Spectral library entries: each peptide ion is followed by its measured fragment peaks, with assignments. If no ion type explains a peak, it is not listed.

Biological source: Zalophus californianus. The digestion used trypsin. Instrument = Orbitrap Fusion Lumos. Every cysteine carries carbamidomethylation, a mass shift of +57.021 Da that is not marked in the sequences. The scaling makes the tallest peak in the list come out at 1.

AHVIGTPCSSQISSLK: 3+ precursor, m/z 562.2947
```
147.113	0.37 y1
209.104	0.46 b2
308.173	0.55 b3
347.230	0.15 y3
434.262	0.42 y4
478.279	0.20 b5
547.347	0.37 y5
551.332	0.19 a6
553.782	0.43 y10++
579.328	1.00 b6
658.375	0.18 b7-H2O
675.405	0.22 y6
762.439	0.41 y7
849.471	0.93 y8
1009.502	0.48 y9
```
Estimated confidence: 99%

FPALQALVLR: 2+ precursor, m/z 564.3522
```
120.081	0.34 Imm-F
141.103	0.24 int. PA-CO
169.098	0.34 int. PA
175.120	0.17 y1
217.135	0.27 a2
242.151	0.03 int. LQ
245.130	0.28 b2
282.183	0.17 int. PAL
288.205	0.06 y2
313.190	0.05 int. ALQ
316.168	0.23 b3
387.274	0.09 y3
401.258	0.10 a4
410.243	0.09 int. PALQ
429.252	0.05 b4
481.280	0.03 int. PALQA
490.819	0.52 y9++
500.358	0.18 y4
571.396	0.48 y5
682.430	0.08 y6-NH3
699.455	0.73 y6
812.539	0.69 y7
866.547	0.03 y8-NH3
883.577	1.00 y8
980.630	0.20 y9
```
Estimated confidence: 99%

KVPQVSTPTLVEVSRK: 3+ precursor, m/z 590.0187
```
147.113	0.14 y1
197.129	0.16 int. VP
215.140	0.39 int. TL
226.119	0.65 int. PQ
325.188	0.39 int. VPQ
390.248	0.17 y3
461.254	0.17 b9-NH3++
489.316	0.40 y4
513.270	0.16 int. PQVST
514.292	0.18 y14+++
514.811	0.21 y9++
618.359	1.00 y5
717.427	0.78 y6
740.432	0.22 b7
770.941	0.24 y14++
771.442	0.29 y14++ M+1
830.508	0.31 y7
920.515	0.18 b9-H2O
931.557	0.17 y8
938.532	0.22 b9
1028.612	0.53 y9
1051.615	0.16 b10
1216.691	0.29 y11
1315.758	0.26 y12
```
Estimated confidence: 99%